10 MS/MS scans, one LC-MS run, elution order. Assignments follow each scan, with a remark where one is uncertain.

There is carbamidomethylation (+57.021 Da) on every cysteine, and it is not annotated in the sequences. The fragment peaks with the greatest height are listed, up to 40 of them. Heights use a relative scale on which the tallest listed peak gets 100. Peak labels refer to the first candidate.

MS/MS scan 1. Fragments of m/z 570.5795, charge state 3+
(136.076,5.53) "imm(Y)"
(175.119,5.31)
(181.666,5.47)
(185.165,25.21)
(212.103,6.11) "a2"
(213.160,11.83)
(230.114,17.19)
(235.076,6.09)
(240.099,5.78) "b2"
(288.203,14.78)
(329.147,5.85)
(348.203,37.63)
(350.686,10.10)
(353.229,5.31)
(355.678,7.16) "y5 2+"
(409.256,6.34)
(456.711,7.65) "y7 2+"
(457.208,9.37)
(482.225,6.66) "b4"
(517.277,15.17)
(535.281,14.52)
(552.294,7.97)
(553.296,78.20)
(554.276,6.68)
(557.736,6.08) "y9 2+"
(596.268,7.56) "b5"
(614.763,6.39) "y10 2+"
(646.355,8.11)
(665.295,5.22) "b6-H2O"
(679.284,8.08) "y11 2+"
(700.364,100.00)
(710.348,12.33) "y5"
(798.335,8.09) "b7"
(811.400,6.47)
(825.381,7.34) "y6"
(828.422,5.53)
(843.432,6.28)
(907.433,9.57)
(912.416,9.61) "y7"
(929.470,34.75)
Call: QE[-18.0106]IENSDSDYDREK, 80% / QEIE[-18.0106]NSDSDYDREK, 5%

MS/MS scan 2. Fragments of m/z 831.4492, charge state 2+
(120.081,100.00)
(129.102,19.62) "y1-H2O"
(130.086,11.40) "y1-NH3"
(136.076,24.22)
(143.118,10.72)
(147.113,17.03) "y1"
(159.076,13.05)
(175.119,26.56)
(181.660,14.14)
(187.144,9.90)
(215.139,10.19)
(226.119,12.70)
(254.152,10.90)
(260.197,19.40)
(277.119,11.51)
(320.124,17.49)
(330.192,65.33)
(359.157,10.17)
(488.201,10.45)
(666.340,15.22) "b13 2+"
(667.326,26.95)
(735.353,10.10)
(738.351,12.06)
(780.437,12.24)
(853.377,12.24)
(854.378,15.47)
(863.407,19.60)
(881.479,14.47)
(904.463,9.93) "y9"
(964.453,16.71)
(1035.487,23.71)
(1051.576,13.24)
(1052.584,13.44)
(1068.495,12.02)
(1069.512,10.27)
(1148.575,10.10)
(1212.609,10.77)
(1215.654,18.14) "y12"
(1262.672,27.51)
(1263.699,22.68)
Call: KW[+3.9949]GAPTITNDGVSIAK, 35% / SRAVVLAHDHDEAIK with an M+1 precursor, 30%

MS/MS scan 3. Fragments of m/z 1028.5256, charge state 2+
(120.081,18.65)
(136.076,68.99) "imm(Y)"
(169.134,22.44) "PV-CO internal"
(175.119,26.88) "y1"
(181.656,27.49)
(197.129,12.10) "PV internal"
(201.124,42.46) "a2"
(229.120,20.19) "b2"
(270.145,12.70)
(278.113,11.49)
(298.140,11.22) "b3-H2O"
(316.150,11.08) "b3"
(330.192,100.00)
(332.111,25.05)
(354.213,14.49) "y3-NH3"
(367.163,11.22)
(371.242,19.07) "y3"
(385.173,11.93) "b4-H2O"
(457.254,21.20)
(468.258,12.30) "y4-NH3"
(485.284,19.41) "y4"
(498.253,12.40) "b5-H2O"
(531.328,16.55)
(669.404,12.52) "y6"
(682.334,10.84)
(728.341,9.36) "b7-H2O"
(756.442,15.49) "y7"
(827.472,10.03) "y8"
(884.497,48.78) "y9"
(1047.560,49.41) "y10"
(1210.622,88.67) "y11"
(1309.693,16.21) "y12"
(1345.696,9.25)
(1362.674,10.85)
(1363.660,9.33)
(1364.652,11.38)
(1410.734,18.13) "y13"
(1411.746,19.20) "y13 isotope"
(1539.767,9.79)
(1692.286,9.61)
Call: DLSSLETVYYGASAINPVR with an M+1 precursor, 99%

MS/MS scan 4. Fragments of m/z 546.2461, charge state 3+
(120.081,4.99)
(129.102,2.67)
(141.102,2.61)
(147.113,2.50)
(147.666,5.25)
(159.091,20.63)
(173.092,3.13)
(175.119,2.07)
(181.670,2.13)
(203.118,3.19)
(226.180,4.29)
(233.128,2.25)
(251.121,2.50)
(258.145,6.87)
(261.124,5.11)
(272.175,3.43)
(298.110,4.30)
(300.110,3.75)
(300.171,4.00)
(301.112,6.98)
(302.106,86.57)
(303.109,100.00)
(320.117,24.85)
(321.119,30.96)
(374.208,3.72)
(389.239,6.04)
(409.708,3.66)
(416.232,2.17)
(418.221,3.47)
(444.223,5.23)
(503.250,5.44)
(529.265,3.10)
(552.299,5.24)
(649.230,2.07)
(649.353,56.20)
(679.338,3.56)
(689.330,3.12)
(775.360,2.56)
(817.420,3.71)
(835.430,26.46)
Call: not identified

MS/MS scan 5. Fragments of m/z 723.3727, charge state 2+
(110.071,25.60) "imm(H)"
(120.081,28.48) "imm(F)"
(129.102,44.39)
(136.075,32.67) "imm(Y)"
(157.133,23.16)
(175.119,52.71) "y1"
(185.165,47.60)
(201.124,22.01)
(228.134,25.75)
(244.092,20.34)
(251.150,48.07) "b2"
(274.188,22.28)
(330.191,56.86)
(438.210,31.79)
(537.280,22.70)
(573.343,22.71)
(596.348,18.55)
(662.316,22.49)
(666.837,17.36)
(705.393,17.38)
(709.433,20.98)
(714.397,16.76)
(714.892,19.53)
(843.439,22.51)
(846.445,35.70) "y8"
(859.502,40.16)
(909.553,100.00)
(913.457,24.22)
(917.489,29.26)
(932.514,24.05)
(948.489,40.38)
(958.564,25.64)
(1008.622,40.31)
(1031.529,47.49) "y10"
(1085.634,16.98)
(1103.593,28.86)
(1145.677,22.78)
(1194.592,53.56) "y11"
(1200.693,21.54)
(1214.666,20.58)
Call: IHYGQPGFAIADR with an M+1 precursor, 85%

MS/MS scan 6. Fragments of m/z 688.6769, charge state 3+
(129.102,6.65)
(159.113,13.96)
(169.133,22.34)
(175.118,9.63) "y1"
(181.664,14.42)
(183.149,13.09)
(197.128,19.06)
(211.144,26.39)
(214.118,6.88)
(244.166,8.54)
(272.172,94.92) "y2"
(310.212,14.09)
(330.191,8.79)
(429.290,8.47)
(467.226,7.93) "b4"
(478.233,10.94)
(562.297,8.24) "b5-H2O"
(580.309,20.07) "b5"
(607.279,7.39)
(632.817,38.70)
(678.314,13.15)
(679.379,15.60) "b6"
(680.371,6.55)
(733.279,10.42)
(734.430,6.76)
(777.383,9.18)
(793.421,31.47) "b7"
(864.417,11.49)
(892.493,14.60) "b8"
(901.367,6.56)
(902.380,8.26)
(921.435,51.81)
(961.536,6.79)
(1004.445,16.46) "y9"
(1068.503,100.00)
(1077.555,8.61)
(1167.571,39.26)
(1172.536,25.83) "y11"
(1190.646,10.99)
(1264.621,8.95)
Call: HLDTIVNVPAPSW[+3.9949]DAGDPR, 35%

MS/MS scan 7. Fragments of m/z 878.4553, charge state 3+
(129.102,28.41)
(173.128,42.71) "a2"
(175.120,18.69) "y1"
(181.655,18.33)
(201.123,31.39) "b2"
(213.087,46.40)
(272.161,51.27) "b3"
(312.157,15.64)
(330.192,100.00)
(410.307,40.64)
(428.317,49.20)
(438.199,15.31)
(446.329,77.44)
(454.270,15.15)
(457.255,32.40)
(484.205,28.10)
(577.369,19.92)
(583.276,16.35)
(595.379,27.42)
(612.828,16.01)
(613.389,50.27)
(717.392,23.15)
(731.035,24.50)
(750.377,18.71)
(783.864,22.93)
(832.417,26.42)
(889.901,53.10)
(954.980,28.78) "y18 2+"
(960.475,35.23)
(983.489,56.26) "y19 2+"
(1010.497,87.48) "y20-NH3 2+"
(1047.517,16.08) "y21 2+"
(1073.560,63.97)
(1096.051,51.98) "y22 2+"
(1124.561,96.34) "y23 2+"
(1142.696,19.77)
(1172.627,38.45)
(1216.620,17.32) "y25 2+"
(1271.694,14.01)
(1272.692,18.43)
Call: TVAIGPGAGPSSTRPSSQPSDLHSGLR with an M+1 precursor, 90%

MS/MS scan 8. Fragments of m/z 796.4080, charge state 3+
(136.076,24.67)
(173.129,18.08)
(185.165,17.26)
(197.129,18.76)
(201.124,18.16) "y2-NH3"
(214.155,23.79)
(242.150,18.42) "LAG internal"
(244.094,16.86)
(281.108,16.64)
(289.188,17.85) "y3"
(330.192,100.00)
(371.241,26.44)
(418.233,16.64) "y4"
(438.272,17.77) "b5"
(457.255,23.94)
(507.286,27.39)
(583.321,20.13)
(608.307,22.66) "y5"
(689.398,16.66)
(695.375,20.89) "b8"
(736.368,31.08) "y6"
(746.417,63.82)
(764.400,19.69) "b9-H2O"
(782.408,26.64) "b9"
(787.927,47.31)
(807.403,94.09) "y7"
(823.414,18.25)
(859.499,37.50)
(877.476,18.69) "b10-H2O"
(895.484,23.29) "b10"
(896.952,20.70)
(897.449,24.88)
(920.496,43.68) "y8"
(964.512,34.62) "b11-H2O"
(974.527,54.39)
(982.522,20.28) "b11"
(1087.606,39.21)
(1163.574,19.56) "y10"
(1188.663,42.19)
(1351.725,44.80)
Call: APGVLAGESISLEDQLAQW[+3.9949]EAAK, 90%

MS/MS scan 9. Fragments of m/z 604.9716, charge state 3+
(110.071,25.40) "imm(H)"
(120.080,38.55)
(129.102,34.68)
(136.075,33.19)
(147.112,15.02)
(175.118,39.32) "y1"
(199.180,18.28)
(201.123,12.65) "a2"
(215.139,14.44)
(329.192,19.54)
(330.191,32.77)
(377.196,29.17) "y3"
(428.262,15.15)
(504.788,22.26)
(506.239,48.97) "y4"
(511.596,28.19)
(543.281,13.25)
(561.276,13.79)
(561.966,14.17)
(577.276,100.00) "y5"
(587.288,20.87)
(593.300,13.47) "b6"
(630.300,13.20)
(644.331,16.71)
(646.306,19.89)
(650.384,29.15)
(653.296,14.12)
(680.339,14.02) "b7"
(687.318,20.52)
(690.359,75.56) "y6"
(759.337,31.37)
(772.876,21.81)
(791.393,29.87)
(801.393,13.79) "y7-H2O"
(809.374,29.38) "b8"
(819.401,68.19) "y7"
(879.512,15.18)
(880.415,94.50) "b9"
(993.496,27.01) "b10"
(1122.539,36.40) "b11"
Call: VEVHGASEAIEIAEAMR with an M+1 precursor, 99%

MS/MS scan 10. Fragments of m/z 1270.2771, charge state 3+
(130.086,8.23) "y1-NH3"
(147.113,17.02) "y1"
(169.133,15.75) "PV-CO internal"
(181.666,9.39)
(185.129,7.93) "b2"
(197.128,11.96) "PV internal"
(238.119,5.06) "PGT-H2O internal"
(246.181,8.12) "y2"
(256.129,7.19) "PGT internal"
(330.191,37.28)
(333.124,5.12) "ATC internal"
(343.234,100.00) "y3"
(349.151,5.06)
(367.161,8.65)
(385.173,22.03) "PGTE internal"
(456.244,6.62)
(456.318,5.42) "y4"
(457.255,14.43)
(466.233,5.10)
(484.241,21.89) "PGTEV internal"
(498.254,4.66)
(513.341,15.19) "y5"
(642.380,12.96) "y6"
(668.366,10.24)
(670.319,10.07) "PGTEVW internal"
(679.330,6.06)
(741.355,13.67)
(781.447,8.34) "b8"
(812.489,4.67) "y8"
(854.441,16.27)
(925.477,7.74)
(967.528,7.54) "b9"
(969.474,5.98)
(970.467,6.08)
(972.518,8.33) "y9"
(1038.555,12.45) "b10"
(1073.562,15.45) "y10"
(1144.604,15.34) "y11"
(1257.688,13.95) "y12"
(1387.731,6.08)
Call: IALPGTEVWAIDGDGCFQM[+15.9949]TNQELATCAVEGIPVK with an M+2 precursor, 90%

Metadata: Sample organism: Mycobacterium tuberculosis H37Rv. The digestion used trypsin. Spectra were acquired on Orbitrap Eclipse.